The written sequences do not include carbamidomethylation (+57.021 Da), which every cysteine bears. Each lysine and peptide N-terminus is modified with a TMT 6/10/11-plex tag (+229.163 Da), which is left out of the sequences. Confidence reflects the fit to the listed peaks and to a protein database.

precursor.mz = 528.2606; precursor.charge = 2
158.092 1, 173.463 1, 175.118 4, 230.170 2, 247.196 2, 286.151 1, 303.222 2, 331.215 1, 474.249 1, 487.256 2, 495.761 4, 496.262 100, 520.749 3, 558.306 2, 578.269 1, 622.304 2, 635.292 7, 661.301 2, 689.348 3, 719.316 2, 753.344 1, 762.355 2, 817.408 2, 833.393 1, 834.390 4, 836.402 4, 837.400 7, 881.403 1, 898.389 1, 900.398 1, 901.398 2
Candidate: TM(ox)GSMQR
ID confidence: probable, 90%
Lower-ranked matches: none close
Molecular formula: C38[13C]4H75N12[15N]O14S2; Monoisotopic mass: 1054.5102 Da; Mass error: -3.4 ppm; Share of listed intensity explained: 73%; Protein: NADH-ubiquinone oxidoreductase chain 1 (CTHT_m000470, G1DJA6); Position in protein: 34-40; Organism: Chaetomium thermophilum; Measured neutral mass: 1054.507 Da
Matched peaks: 158.09 (y1-NH3), 175.12 (y1), 230.17 (intact tag), 286.15 (y2-NH3), 303.22 (a1), 331.22 (b1), 496.26 (precursor-CH4SO++), 558.31 (b4-CH4SO), 578.27 (y5), 622.30 (b4), 689.35 (b5-CH4SO), 753.34 (b5), 817.41 (b6-CH4SO), 881.40 (b6)

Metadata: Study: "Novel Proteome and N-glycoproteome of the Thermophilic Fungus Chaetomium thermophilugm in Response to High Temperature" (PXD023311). Species sampled: Thermochaetoides thermophila. The sample: strain: CGMCC 3.17990; material: mycelium; medium: CCM medium; time: 3 days growth; temperature: 30, 50 and 55 °C mixed in one TMT set; fraction: 16. Proteins were digested with trypsin. Instrument: Q Exactive Plus (fragmentation by HCD).